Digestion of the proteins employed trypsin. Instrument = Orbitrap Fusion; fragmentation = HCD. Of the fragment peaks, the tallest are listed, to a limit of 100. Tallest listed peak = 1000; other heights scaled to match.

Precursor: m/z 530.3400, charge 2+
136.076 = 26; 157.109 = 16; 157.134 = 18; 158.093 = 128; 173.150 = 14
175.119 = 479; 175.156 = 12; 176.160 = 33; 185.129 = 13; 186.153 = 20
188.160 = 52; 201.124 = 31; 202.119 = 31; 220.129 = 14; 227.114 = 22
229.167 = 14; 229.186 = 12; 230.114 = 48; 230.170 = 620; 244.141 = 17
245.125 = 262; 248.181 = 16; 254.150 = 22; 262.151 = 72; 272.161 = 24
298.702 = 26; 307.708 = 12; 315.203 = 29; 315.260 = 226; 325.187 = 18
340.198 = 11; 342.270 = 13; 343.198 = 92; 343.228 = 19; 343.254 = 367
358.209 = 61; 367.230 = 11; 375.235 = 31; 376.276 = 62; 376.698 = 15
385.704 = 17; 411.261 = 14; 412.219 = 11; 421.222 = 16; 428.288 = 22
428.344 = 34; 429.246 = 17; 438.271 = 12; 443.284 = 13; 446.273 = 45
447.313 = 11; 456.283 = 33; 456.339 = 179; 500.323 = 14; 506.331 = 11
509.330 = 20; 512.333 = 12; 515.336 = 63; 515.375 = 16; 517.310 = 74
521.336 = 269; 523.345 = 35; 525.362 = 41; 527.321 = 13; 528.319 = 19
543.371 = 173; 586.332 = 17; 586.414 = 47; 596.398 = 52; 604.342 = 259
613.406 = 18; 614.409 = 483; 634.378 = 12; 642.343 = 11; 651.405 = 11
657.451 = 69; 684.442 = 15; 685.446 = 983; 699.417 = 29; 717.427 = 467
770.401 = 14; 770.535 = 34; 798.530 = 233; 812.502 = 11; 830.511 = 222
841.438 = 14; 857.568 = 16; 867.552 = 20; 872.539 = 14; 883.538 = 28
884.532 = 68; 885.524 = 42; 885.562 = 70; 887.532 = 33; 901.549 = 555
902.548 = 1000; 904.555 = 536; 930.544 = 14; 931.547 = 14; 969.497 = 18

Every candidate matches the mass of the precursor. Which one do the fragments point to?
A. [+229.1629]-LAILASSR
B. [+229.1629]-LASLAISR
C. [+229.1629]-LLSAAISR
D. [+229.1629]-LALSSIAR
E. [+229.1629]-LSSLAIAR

C; [+229.1629]-LLSAAISR.

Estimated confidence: near certain, 99%
Identified fragments:
685.446	b5
230.170	whole tag
614.409	b4
175.119	y1
717.427	y7
343.254	b1
521.336	prec-H2O^2+
245.125	y2-NH3
604.342	y6
798.530	b6
315.260	a1
456.339	b2
543.371	b3
158.093	y1-NH3
343.198	int. LSAA
517.310	y5
262.151	y2
885.562	b7
657.451	a5
358.209	y3-NH3
596.398	b4-H2O
230.114	int. SAA
586.414	a4
446.273	y4
525.362	b3-H2O
428.344	a2
770.535	a6
201.124	int. LS
375.235	y3
699.417	y7-H2O
272.161	int. LSA
254.150	int. LSA-H2O
867.552	b7-H2O
157.134	int. AI-CO
429.246	y4-NH3
244.141	y2-H2O
586.332	y6-H2O
857.568	a7
515.375	a3
157.109	y1-H2O
185.129	int. AI